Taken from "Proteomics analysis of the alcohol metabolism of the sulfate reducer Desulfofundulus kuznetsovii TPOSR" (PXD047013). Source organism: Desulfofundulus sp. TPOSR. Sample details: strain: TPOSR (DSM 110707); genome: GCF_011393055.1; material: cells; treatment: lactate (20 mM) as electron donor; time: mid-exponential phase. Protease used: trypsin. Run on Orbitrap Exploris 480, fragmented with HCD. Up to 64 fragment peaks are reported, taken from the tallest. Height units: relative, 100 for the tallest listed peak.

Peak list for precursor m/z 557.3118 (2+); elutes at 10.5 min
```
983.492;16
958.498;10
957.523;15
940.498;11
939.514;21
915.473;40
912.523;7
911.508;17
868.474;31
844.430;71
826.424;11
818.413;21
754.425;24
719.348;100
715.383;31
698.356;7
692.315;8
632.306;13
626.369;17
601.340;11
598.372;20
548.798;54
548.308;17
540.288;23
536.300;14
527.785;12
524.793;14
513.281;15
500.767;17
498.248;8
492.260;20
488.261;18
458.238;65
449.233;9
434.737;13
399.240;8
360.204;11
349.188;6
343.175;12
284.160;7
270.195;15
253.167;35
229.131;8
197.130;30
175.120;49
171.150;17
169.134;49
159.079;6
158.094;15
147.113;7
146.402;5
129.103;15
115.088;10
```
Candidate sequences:
1. LRENIQNAR (confidence 0.99)
Theoretical neutral mass: 1112.6051 Da | Precursor error: +3.6 ppm | Cleavages seen: 8 of 8 | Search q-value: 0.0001 | Protein: Uncharacterized protein YPO0396 (SAMN02745219_02383, A0A1M6INZ1) | Position in protein: 891-899 | Measured neutral mass: 1112.609 Da | Order taken from the database: none
Peak assignments: 175.12 -> y1+, 360.20 -> y3+, 488.26 -> y4+, 601.34 -> y5+, 715.38 -> y6+, 844.43 -> y7+, 500.77 -> y8++, 270.20 -> b2+, 399.24 -> b3+, 513.28 -> b4+, 626.37 -> b5+, 754.43 -> b6+, 868.47 -> b7+, 434.74 -> b7++, 939.51 -> b8+, 158.09 -> y1-NH3+, 229.13 -> y2-NH3+, 343.18 -> y3-NH3+, 698.36 -> y6-NH3+, 826.42 -> y7-H2O+, 983.49 -> y8-NH3+, 492.26 -> y8-NH3++, 253.17 -> b2-NH3+, 598.37 -> a5+, 911.51 -> a8+, 548.31 -> precursor-H2O++, 548.80 -> precursor-NH3++